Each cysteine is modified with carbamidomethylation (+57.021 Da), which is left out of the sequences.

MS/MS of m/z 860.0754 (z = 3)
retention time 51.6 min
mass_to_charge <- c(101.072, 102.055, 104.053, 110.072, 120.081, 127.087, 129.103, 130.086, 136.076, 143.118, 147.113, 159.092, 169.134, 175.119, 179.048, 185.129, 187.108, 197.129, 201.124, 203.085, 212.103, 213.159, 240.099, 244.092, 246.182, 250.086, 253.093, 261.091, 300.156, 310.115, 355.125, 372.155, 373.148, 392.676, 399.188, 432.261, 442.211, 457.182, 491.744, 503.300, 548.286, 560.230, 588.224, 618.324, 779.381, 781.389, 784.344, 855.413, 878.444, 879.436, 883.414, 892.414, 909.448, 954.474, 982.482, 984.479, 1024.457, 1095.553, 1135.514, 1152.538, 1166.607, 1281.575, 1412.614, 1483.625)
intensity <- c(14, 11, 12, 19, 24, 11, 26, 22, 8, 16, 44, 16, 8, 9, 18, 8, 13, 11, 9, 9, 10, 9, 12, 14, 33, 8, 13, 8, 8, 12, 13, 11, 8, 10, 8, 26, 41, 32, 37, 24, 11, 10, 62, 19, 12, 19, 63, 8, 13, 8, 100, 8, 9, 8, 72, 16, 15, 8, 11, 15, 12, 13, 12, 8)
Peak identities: 147.113 (y1), 246.182 (y2), 432.261 (y3), 503.300 (y4), 618.324 (y5), 781.389 (y6), 909.448 (y7), 1152.538 (y9), 1281.575 (y10), 1412.614 (y11), 253.093 (b2), 310.115 (b3), 457.182 (b4), 588.224 (b5), 784.344 (b7), 392.676 (b7(2+)), 883.414 (b8), 442.211 (b8(2+)), 982.482 (b9), 491.744 (b9(2+)), 548.286 (b10(2+)), 1166.607 (b11), 129.103 (y1-18), 130.086 (y1-17), 892.414 (y7-17), 1135.514 (y9-17), 560.230 (a5), 855.413 (a8), 169.134 (int. PV-28), 185.129 (int. IA), 197.129 (int. PV), 203.085 (int. AM), 213.159 (int. VI), 244.092 (int. QD), 261.091 (int. ME), 372.155 (int. QDQ), 373.148 (int. DAW), 101.072 (imm Q), 102.055 (imm E), 104.053 (imm M), 110.072 (imm H), 120.081 (imm F), 136.076 (imm Y), 159.092 (imm W)
Interpretation: DHGFMPVVVIAMEQDQYDAWVK
Confidence in the match: very strong, 99%
Chemical formula: C117H172N28O34S2 | Theoretical neutral mass: 2577.2032 Da | Precursor error: +0.4 ppm

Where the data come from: The sample material stems from Methylomonas sp. Recorded for this sample: strain: DH-1; material: cells; medium: nitrate mineral salts medium with 20% methane. Proteins were digested with trypsin. Recorded with HCD fragmentation (instrument: Q Exactive Plus).